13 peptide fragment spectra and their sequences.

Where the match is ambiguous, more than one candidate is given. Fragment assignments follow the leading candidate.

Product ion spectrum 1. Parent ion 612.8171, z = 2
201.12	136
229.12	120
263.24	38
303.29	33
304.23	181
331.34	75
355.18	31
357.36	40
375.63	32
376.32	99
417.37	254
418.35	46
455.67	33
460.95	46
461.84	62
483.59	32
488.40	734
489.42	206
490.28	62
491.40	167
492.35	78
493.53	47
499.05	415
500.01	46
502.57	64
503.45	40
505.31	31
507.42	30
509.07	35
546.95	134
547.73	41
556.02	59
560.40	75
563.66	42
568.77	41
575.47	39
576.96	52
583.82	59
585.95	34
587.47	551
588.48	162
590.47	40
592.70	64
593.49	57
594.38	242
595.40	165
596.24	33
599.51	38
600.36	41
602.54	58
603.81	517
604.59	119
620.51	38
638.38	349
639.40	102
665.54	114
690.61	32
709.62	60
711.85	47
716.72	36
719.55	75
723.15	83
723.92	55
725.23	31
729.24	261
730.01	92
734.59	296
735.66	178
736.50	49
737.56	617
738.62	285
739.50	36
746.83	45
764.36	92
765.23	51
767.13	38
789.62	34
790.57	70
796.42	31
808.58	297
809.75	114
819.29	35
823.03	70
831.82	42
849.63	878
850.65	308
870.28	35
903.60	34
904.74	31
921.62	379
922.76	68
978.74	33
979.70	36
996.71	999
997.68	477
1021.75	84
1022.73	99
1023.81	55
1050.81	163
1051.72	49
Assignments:
- y2 +ER, 304.23
- y3 +L, 417.37
- y4 +A, 488.40
- y5 +V, 587.47
- y6 +F, 734.59
- y7 +D, 849.63
- y8 +F, 996.71
- y8(2+), 499.05
- b3 +DLF, 376.32
- b4 +D, 491.40
- b5 +F, 638.38
- b6 +V, 737.56
- b7 +A, 808.58
- b8 +L, 921.62
- b9 +E, 1050.81
- y8-H2O, 978.74
- b5-H2O, 620.51
- b6-H2O, 719.55
- b7-H2O, 790.57
- b8-H2O, 903.60
- precursor-H2O(2+), 603.81
- y3 13C, 418.35
- y4 13C, 489.42
- y5 13C, 588.48
- b5 13C, 639.40
- y6 13C, 735.66
- b6 13C, 738.62
- b7 13C, 809.75
- y7 13C, 850.65
- b8 13C, 922.76
- y8 13C, 997.68
- b9 13C, 1051.72
Best match: DLFDFVALER
Certainty: secure
Other contenders: n/a
Error: +0.8 ppm
Matched intensity: 68%

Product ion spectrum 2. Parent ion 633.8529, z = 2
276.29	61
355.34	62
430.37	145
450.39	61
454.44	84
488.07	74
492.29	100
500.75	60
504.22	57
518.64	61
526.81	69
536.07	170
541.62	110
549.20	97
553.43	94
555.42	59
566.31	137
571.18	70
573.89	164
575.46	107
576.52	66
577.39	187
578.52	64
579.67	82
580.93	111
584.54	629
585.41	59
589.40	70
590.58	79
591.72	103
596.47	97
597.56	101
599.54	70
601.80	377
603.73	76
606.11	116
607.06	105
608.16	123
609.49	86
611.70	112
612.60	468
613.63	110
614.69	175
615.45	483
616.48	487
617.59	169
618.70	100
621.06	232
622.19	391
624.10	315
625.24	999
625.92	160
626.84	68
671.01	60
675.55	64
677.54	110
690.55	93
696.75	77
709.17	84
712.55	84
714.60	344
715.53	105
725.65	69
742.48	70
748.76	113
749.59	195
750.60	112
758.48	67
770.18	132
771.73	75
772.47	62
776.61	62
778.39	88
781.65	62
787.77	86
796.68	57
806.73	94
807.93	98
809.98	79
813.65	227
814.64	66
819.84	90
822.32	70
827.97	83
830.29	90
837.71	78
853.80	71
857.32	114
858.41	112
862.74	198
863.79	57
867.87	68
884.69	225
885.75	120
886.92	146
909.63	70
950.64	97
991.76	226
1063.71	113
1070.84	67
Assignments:
- y4, 430.37
- y5 +F, 577.39
- y6 +H, 714.60
- y7 +V, 813.65
- y8 +A, 884.69
- y10 +SV, 1070.84
- y10(2+), 536.07
- y11(2+) +P, 584.54
- b5, 454.44
- b6 +V, 553.43
- b7 +H, 690.55
- b8 +F, 837.71
- a4, 355.34
- precursor-H2O(2+), 625.24
- y5 13C, 578.52
- y6 13C, 715.53
- y7 13C, 814.64
- y8 13C, 885.75
Best match: VPSVAVHFSPAR
Certainty: secure
Other contenders: n/a
Error: +2.5 ppm
Matched intensity: 28%
From protein: Peroxin/Ferlin domain-containing protein (SELMODRAFT_447723, D8T1T1)
Protein positions: 711-722

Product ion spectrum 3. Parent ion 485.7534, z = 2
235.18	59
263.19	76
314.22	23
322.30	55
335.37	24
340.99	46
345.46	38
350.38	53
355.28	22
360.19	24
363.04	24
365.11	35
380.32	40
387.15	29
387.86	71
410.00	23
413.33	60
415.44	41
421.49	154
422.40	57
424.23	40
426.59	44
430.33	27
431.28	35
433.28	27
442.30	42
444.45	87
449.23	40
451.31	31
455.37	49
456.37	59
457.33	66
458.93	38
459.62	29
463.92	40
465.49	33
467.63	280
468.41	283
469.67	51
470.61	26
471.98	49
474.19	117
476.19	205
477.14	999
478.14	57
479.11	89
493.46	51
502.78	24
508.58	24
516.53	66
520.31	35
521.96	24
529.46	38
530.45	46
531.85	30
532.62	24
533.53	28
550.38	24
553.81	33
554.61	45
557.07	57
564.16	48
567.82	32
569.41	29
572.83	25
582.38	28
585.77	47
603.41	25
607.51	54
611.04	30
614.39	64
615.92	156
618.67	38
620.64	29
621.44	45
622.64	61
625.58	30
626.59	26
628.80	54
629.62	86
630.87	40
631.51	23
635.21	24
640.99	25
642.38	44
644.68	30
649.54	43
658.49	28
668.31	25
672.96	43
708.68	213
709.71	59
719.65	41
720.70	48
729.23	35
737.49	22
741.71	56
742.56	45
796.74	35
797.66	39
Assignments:
- y3 +VFR, 421.49
- y6 +STV, 708.68
- b2 +DF, 263.19
- b3 +S, 350.38
- b4 +T, 451.31
- b5 +V, 550.38
- b6 +V, 649.54
- precursor-H2O(2+), 477.14
- y3 13C, 422.40
- y6 13C, 709.71
Best match: DFSTVVFR
Certainty: secure
Other contenders: n/a
Error: +0.3 ppm
Matched intensity: 28%

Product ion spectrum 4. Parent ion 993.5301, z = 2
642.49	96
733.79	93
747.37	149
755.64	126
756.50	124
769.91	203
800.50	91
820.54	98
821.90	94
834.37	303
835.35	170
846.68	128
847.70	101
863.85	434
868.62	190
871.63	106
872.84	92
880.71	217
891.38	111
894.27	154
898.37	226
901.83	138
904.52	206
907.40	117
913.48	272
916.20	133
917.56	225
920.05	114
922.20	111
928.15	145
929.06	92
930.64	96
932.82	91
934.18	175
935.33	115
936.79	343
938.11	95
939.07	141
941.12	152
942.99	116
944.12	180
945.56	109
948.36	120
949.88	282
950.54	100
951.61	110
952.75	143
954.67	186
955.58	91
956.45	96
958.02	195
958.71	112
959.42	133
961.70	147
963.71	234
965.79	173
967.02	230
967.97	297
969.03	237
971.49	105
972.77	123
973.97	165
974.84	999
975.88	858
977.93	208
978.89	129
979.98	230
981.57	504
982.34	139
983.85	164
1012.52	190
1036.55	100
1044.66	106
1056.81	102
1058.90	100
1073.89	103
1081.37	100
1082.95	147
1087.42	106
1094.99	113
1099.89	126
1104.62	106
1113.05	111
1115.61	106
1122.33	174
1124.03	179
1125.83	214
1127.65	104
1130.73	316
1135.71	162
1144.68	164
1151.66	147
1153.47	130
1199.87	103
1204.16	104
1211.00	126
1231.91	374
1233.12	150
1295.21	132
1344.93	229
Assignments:
- y8, 974.84
- y10 +GV, 1130.73
- y11 +T, 1231.91
- y12 +I, 1344.93
- b6, 642.49
- b7 +I, 755.64
Best match: ALQDTIITGVPTTIDYHK
Certainty: secure
Other contenders: n/a
Error: -0.7 ppm
Matched intensity: 12%

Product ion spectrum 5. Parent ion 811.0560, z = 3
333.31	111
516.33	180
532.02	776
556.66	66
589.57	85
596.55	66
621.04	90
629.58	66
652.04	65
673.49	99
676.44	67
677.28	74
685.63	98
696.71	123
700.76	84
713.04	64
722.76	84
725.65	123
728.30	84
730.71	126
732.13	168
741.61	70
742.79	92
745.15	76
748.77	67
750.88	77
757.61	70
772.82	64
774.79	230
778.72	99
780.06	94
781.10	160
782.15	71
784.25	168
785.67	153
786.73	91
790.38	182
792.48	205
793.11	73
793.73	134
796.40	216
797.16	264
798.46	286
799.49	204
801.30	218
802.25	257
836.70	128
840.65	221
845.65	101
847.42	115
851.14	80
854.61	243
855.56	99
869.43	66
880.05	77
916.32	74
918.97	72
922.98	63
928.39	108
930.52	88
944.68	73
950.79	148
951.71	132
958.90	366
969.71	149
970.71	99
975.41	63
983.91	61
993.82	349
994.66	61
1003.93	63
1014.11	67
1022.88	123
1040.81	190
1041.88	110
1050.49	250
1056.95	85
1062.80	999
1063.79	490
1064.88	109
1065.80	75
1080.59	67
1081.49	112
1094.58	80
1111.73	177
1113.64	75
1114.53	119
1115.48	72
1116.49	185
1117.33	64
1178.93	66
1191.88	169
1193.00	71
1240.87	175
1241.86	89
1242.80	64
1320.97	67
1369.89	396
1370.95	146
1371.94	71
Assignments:
- y3 +DAK, 333.31
- y6 +QVL, 673.49
- y7 +Y, 836.70
- y9 +PE, 1062.80
- y9(2+), 532.02
- y10 +E, 1191.88
- y11 +E, 1320.97
- y12(2+) +A, 696.71
- y13(2+) +A, 732.13
- y17(2+), 958.90
- y20(2+) +ADE, 1116.49
- b7, 741.61
- b8 +V, 840.65
- b9 +E, 969.71
- b10 +A, 1040.81
- b11 +A, 1111.73
- b11(2+), 556.66
- b12 +E, 1240.87
- b12(2+), 621.04
- b13 +E, 1369.89
- b13(2+), 685.63
- b16(2+) +PEY, 880.05
- b18(2+) +QV, 993.82
- b19(2+) +L, 1050.49
- y11-H2O(2+), 652.04
- b9 13C, 970.71
- b10 13C, 1041.88
- y9 13C, 1063.79
- y10 13C, 1193.00
- b12 13C, 1241.86
- b13 13C, 1370.95
Best match: SLADEPQVEAAEEPEYQVLDAK
Certainty: secure
Other contenders: n/a
Error: +1.0 ppm
Matched intensity: 46%
From protein: Uncharacterized protein (SELMODRAFT_443333, D8S0I6)
Protein positions: 717-738

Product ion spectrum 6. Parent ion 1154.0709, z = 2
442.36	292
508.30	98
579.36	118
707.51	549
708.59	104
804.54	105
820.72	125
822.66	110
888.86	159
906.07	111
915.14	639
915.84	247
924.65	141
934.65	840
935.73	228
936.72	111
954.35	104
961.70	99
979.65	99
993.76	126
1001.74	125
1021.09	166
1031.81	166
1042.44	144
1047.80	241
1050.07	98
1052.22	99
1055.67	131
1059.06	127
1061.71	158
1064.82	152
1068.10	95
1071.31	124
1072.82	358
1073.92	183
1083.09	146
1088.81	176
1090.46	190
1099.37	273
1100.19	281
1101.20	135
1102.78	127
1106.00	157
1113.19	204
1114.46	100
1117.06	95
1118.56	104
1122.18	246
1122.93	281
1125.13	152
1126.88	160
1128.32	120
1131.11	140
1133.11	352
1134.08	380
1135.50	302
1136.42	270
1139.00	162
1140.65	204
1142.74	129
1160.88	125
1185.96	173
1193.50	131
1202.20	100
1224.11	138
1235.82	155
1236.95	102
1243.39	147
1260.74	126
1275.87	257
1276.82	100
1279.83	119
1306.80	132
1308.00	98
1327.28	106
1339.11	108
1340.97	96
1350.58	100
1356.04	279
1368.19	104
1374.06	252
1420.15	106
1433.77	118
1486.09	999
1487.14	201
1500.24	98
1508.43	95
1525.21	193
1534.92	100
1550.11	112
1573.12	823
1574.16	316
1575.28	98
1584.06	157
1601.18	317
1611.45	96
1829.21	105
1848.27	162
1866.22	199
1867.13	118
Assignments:
- y4, 508.30
- y5 +A, 579.36
- y6 +Q, 707.51
- y7 +I, 820.72
- y8 +N, 934.65
- y9 +I, 1047.80
- y10 +L, 1160.88
- y11 +D, 1275.87
- y13 +PI, 1486.09
- y14 +S, 1573.12
- y18(2+), 993.76
- b8, 822.66
- b12, 1260.74
- b13 +I, 1374.06
- b15 +NI, 1601.18
- b8-H2O, 804.54
- b15-NH3, 1584.06
- y6 13C, 708.59
- y8 13C, 935.73
- y11 13C, 1276.82
- y13 13C, 1487.14
- y14 13C, 1574.16
Best match: SSM[+15.9949]GQDISPIDLINIQAFGER
Certainty: secure
Other contenders: n/a
Error: +2.6 ppm
Matched intensity: 33%
From protein: Nucleolar protein 56 (SELMODRAFT_124256, D8R2P2)
Protein positions: 262-282

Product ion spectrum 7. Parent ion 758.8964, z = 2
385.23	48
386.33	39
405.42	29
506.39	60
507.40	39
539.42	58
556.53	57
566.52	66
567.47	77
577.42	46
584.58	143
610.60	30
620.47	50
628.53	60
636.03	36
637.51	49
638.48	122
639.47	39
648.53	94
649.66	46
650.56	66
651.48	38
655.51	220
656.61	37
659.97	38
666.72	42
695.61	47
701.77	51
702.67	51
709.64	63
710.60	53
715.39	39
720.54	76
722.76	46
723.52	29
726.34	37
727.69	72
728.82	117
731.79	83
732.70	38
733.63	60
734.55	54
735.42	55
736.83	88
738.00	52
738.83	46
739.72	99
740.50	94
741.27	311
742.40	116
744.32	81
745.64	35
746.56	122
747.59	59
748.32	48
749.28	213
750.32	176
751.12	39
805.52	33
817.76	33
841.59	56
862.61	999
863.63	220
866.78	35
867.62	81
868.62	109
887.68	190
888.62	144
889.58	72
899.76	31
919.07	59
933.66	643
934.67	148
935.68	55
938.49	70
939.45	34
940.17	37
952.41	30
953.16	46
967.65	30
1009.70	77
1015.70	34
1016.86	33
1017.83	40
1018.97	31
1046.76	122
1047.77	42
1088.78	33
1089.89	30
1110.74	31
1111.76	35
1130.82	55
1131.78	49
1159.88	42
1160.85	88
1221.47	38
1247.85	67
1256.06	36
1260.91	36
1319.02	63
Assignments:
- y6, 650.56
- y8 +PD, 862.61
- y9 +A, 933.66
- y10 +L, 1046.76
- y11 +N, 1160.85
- y12 +S, 1247.85
- b6, 584.58
- b7 +A, 655.51
- b9 +PD, 867.62
- b6-H2O, 566.52
- b6-NH3, 567.47
- b7-H2O, 637.51
- b7-NH3, 638.48
- a6, 556.53
- b7-NH3 13C, 639.47
- b7 13C, 656.61
- y8 13C, 863.63
- y9 13C, 934.67
- y10 13C, 1047.77
Best match: VVASNLAPDSTTVDK
Certainty: secure
Other contenders: n/a
Error: +0.1 ppm
Matched intensity: 39%

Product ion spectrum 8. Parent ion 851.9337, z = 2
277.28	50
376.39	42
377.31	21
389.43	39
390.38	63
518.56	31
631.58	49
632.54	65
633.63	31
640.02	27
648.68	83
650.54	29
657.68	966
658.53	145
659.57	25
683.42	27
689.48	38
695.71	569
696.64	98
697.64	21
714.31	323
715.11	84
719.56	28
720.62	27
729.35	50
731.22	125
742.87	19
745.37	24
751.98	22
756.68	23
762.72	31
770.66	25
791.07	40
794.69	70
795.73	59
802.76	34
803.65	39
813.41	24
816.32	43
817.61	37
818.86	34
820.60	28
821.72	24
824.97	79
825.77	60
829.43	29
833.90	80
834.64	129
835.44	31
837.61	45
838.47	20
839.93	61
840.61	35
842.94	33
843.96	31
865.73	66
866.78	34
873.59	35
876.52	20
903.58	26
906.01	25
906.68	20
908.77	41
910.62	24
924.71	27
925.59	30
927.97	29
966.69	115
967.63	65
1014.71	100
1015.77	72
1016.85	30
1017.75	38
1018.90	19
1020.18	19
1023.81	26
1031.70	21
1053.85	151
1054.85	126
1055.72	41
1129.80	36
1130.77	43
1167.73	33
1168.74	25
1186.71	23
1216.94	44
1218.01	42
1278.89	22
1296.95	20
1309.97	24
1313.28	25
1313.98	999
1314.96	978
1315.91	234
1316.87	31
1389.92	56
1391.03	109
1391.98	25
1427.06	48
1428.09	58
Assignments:
- y3 +LEK, 389.43
- y4 +E, 518.56
- y5 +L, 631.58
- y6 +Y, 794.69
- y7 +A, 865.73
- y8 +T, 966.69
- y9 +S, 1053.85
- y10 +Y, 1216.94
- y11 +P, 1313.98
- y11(2+), 657.68
- y12 +L, 1427.06
- y12(2+), 714.31
- b2 +EF, 277.28
- b3 +L, 390.38
- b5 +PY, 650.54
- y11-H2O(2+), 648.68
- b5-H2O, 632.54
- b6-H2O, 719.56
- b7-H2O, 820.60
- b10-H2O, 1167.73
- b5-H2O 13C, 633.63
- y7 13C, 866.78
- y8 13C, 967.63
- y9 13C, 1054.85
- b10-H2O 13C, 1168.74
- y10 13C, 1218.01
- y11 13C, 1314.96
Best match: EFLPYSTAYLELEK
Certainty: secure
Other contenders: n/a
Error: +1.6 ppm
Matched intensity: 55%

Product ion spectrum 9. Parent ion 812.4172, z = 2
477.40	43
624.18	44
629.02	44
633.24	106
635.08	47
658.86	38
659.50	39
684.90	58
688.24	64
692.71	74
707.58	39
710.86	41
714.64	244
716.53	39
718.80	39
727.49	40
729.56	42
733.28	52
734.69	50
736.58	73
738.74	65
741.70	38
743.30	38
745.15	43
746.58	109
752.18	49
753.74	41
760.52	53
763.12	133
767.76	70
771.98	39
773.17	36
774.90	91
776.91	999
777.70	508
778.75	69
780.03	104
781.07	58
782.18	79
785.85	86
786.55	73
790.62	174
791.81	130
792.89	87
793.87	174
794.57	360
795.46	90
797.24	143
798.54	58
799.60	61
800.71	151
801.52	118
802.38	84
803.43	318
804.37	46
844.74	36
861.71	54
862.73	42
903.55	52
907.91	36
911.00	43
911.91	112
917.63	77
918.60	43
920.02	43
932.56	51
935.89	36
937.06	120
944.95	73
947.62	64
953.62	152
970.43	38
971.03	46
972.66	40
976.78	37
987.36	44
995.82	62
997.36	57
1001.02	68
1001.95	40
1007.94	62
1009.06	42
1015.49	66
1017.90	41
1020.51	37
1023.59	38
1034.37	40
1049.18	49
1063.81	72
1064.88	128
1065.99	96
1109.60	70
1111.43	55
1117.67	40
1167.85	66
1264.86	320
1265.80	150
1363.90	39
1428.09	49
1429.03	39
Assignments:
- y4, 477.40
- y7 +ALE, 790.62
- y8 +Y, 953.62
- y10 +TL, 1167.85
- y11 +P, 1264.86
- y11(2+), 633.24
- y12(2+) +Y, 714.64
- y13(2+) +P, 763.12
- b12, 1363.90
- precursor-H2O(2+), 803.43
- y11 13C, 1265.80
Best match: VPYPTLYALESENK
Certainty: secure
Other contenders: n/a
Error: +0.4 ppm
Matched intensity: 19%

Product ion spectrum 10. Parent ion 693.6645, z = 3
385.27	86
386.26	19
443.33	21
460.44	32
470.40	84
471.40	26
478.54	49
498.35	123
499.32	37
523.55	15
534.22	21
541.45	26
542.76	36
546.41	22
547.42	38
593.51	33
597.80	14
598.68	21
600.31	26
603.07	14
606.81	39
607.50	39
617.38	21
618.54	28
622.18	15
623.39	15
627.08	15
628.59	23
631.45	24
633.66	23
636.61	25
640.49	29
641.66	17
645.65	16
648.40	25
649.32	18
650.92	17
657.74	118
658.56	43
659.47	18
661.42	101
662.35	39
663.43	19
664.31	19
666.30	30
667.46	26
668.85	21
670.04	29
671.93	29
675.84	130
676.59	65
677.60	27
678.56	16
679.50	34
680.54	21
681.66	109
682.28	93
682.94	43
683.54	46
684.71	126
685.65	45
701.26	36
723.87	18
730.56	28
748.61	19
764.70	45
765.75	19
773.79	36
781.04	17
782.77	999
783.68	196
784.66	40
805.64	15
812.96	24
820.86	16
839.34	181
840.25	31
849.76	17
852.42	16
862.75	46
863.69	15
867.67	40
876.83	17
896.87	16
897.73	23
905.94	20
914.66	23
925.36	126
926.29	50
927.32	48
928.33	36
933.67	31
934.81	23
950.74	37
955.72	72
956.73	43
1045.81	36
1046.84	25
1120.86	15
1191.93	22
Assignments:
- y4, 546.41
- y5 +A, 617.38
- y11(2+), 657.74
- y13(2+) +YS, 782.77
- y16(2+) +GDI, 925.36
- b4-H2O, 385.27
- b6-H2O, 661.42
- b9(2+) or b5-H2O, 498.35
- y14(2+) or a8, 839.34
- b4-H2O 13C, 386.26
- b6-H2O 13C, 662.35
Best match: ETGDIYSTQEPQLAFHSR
Certainty: secure
Other contenders: n/a
Error: +0.6 ppm
Matched intensity: 37%
From protein: PCI domain-containing protein (SELMODRAFT_231540, D8RHS0)
Protein positions: 411-428

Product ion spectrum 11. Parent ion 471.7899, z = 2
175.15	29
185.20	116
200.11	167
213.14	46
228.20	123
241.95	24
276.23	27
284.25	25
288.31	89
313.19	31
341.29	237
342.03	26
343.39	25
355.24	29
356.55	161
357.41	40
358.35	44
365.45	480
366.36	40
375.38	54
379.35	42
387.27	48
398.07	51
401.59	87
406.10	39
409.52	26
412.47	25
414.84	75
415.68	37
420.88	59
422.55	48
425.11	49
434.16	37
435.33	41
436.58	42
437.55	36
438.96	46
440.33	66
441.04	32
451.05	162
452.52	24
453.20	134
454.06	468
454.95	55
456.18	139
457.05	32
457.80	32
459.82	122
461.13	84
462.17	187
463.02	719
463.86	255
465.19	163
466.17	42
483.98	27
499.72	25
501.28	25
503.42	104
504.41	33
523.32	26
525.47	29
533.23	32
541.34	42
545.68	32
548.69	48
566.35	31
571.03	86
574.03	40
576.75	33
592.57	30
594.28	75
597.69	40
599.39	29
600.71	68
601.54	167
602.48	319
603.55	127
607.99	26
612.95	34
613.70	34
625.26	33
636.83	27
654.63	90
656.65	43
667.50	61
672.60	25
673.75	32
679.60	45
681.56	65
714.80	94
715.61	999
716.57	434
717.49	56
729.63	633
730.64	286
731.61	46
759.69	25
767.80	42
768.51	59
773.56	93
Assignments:
- y1 +R, 175.15
- y2 +T, 276.23
- y3 +V, 375.38
- y4 +Q, 503.42
- y5 +V, 602.48
- y6 +L, 715.61
- b2 +NI, 228.20
- b3 +L, 341.29
- b4 +V, 440.33
- b6 +QV, 667.50
- b7 +T, 768.51
- a2, 200.11
- precursor-H2O(2+), 463.02
- y4 13C, 504.41
- y5 13C, 603.55
- y6 13C, 716.57
Best match: NILVQVTR
Certainty: secure
Other contenders: n/a
Error: -0.6 ppm
Matched intensity: 35%
From protein: Calcium-transporting ATPase (SELMODRAFT_266601, D8QTC3)
Protein positions: 241-248

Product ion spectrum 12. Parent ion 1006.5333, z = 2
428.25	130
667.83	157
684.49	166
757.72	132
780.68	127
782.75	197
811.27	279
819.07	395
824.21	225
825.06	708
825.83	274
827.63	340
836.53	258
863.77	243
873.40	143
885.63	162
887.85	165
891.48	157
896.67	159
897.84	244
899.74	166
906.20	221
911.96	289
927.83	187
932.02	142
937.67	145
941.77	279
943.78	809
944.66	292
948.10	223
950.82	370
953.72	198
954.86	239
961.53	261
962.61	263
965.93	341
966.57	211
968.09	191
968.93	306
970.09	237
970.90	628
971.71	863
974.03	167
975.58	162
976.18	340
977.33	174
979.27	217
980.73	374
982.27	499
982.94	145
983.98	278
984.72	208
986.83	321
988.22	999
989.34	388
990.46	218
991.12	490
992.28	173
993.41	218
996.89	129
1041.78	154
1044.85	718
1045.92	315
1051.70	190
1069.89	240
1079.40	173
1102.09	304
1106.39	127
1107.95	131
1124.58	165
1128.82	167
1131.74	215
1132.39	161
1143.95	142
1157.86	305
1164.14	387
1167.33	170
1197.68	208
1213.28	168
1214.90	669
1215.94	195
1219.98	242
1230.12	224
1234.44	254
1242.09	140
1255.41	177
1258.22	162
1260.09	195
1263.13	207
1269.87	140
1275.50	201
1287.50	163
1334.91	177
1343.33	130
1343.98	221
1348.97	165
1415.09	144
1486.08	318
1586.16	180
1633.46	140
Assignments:
- y9, 943.78
- y10 +T, 1044.85
- y11 +L, 1157.86
- y12 +G, 1214.90
- y13 +E, 1343.98
- y14 +A, 1415.09
- y15 +A, 1486.08
- b12, 1069.89
- b9-H2O, 780.68
- b12-H2O, 1051.70
- y9 13C, 944.66
- y10 13C, 1045.92
- y12 13C, 1215.94
Best match: LEGGAVAAEGLTPTGLEEGIK
Certainty: probable
Other contenders: n/a
Error: +2.3 ppm
Matched intensity: 18%
From protein: SAP domain-containing protein (SELMODRAFT_442865, D8RWQ6)
Protein positions: 173-193

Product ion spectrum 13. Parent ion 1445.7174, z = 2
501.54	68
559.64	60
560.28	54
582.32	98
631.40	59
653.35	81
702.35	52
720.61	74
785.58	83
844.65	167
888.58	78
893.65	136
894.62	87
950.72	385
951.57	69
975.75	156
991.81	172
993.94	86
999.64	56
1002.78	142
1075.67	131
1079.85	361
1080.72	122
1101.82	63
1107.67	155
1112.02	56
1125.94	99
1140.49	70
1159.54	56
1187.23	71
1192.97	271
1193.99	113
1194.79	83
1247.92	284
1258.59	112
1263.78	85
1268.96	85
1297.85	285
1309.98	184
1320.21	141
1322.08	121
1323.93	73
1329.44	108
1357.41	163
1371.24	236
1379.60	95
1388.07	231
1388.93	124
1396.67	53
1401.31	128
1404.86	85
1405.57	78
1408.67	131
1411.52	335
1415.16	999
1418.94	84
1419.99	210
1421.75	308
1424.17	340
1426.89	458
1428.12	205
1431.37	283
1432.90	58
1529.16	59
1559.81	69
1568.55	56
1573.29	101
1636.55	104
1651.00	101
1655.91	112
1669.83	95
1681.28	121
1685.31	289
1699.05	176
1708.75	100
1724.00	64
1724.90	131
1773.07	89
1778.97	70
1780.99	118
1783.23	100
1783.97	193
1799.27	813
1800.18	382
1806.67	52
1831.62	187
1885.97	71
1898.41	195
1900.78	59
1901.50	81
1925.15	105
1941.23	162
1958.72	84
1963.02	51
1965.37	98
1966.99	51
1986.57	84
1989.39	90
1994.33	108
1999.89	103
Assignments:
- y8, 893.65
- y9 +G, 950.72
- y10 +E, 1079.85
- y11 +L, 1192.97
- y12 +E, 1322.08
- y15 +SFE, 1685.31
- y16 +N, 1799.27
- y17 +V, 1898.41
- b9, 993.94
- b15, 1699.05
- b17 +LE, 1941.23
- y13-H2O, 1432.90
- y18-NH3, 1994.33
- b9-H2O, 975.75
- y8 13C, 894.62
- y9 13C, 951.57
- y10 13C, 1080.72
- y11 13C, 1193.99
- y16 13C, 1800.18
Best match: SFATTSWVLVNSFEELEGSATFQALR
Certainty: probable
Other contenders: n/a
Error: +0.6 ppm
Matched intensity: 28%

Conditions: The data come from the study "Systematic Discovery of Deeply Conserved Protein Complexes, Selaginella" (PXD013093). The sample was prepared from Selaginella moellendorffii. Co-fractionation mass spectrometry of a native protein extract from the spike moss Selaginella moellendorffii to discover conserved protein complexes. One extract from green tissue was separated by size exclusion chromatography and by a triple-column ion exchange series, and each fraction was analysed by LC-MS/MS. Proteins were proteolysed with trypsin. MS/MS acquired on Orbitrap Fusion Lumos. The fragment scans are low resolution (about ±0.5 m/z).